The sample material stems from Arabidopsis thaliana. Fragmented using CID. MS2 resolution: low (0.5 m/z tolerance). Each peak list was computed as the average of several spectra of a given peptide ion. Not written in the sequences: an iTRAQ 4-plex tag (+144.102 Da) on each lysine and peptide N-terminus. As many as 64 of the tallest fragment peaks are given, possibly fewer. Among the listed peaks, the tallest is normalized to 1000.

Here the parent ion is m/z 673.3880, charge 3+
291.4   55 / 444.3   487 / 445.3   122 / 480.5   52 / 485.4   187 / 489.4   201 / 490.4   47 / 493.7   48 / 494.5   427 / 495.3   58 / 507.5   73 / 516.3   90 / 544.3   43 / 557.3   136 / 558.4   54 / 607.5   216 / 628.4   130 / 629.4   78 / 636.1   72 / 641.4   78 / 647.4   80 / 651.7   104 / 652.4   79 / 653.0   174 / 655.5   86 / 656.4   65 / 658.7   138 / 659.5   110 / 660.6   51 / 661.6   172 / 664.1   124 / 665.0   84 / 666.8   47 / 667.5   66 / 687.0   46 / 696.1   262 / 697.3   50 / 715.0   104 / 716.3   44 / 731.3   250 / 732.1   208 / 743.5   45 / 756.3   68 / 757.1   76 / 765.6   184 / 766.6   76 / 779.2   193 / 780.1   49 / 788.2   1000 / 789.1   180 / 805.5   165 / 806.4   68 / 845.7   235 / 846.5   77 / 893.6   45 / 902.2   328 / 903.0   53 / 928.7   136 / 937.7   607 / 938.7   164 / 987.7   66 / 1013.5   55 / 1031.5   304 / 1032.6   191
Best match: ALDLASKPEGTGTPTK
Confidence: almost certain
Alternative assignments: none
Monoisotopic mass: 2017.1421 Da
Share of listed intensity explained: 60%
Source protein: Uncharacterized protein At2g37660, chloroplastic (At2g37660, O80934)
Residues: 297-312
Protein's organism: Arabidopsis thaliana
Fragment ions: 291.4 (y1); 444.3 (b3); 445.3 (b3 isotope); 489.4 (y3); 490.4 (y3 isotope); 494.5 (b7^2+); 516.3 (y9^2+); 557.3 (b4); 558.4 (b4 isotope); 607.5 (b9^2+); 628.4 (b5); 636.1 (b10^2+); 647.4 (y5); 652.4 (y10^2+); 696.1 (y11^2+); 715.0 (b12^2+); 731.3 (y12^2+ or y6-NH3); 765.6 (b13^2+); 779.2 (y13-H2O^2+); 788.2 (y13^2+); 805.5 (y7); 806.4 (y7 isotope); 845.7 (y14^2+); 902.2 (y15^2+); 987.7 (b7); 1013.5 (y9-H2O); 1031.5 (y9); 1032.6 (y9 isotope)